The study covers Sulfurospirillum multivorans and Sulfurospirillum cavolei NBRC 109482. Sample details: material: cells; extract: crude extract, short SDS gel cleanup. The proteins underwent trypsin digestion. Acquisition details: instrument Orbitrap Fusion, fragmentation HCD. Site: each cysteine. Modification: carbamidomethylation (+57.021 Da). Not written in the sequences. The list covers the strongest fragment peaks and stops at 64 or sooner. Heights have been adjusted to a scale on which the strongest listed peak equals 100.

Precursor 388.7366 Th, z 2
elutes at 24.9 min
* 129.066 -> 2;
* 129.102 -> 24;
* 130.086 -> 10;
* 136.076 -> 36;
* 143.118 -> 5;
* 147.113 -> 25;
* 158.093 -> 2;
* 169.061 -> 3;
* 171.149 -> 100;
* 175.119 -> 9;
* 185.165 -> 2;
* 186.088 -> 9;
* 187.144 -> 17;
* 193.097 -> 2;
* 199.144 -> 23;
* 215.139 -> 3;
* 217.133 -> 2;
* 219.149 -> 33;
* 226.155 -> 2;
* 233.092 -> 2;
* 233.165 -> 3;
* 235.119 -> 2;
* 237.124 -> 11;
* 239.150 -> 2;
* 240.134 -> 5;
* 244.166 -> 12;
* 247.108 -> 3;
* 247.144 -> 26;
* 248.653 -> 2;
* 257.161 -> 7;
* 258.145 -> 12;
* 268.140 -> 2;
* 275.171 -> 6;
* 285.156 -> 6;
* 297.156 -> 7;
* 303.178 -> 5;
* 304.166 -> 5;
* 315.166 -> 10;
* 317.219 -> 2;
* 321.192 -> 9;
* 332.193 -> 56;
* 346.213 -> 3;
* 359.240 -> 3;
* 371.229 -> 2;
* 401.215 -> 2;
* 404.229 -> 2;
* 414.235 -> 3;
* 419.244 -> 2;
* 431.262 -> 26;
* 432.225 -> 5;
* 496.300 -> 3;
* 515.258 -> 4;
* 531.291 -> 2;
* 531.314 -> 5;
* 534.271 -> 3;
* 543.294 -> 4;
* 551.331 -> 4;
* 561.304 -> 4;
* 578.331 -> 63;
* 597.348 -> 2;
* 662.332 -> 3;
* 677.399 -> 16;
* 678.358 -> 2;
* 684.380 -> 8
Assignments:
129.102	y1-H2O
130.086	y1-NH3
147.113	y1
158.093	int. GQ-CO
171.149	a2
186.088	int. GQ
199.144	b2
219.149	int. VF-CO
247.144	int. VF
257.161	y2-H2O
258.145	y2-NH3
275.171	y2
285.156	int. VGQ
304.166	int. FVG
315.166	y3-NH3
332.193	y3
346.213	b3
414.235	y4-NH3
431.262	y4
432.225	int. FVGQ
561.304	y5-NH3
578.331	y5
677.399	y6
ID: VVFVGQK [0.99]
Mods: none
Monoisotopic mass: 775.4592 Da
Precursor mass error: -0.7 ppm
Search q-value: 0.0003
Taxon: Sulfurospirillum multivorans